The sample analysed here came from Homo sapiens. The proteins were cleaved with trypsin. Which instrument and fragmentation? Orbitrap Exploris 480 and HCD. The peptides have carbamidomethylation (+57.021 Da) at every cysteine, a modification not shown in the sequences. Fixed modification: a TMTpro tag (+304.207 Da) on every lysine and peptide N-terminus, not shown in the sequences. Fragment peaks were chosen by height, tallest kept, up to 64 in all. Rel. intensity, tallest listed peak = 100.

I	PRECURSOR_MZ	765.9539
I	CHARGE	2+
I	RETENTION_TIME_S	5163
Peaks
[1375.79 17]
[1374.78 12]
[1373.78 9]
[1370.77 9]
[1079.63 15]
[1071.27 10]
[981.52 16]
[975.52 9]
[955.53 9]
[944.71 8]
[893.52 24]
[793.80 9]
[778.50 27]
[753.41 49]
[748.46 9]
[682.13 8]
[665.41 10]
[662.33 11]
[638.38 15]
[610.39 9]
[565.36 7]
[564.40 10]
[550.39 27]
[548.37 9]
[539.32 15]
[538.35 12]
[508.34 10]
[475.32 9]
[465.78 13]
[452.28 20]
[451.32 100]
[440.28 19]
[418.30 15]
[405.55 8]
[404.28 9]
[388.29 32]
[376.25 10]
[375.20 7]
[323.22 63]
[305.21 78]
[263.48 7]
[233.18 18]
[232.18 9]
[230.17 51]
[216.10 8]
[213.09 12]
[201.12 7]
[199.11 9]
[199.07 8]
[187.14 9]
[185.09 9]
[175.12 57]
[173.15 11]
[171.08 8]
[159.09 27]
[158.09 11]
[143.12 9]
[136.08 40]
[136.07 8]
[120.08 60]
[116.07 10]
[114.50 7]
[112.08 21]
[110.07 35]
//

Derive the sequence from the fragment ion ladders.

The precursor, m/z 765.9539 with charge state 2+, has neutral mass 1529.893 Da.

y ladder, starting at 19.018 for water plus a proton, read from the C-terminus:
y1 451.32: +432.30 = K(+304.21)
y2 550.39: +99.07 = V
y3 665.41: +115.02 = D
y4 778.50: +113.09 = L/I
y5 893.52: +115.02 = maybe D
y7 1079.63: +186.11 = a gap that fits S + V (order open)
What remains between the final y ion and the whole peptide (MH+)? 451.27 = F with the terminal +304.21

b series, read from the N-terminus, beginning at a proton (1.007):
b1 452.28: +451.27 = F with the terminal +304.21
b2 539.32: +87.04 = S
b3 638.38: +99.06 = V
b4 753.41: +115.03 = maybe D
b6 981.52: +228.11 = a gap that fits D + L/I, or E + V, or M + P (order open)
Delta (MH+ - H2O - last b): 531.37 = a gap that fits K(+304.21) + V (order open)

That gives FSV<115.03>LDVK; these steps do not settle the rest. Read L as L or I.

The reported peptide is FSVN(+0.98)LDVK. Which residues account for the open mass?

115.03 = N(+0.98) (calculated 115.027)
Peptide mass: 1529.895 Da (calculated).

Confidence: very high, 99%
Matched peaks: 120.08 = imm(F); 305.21 = cleaved tag; 451.32 = y1; 452.28 = b1; 539.32 = b2; 550.39 = y2; 610.39 = a3; 638.38 = b3; 665.41 = y3; 753.41 = b4; 778.50 = y4; 893.52 = y5; 981.52 = b6; 1079.63 = y7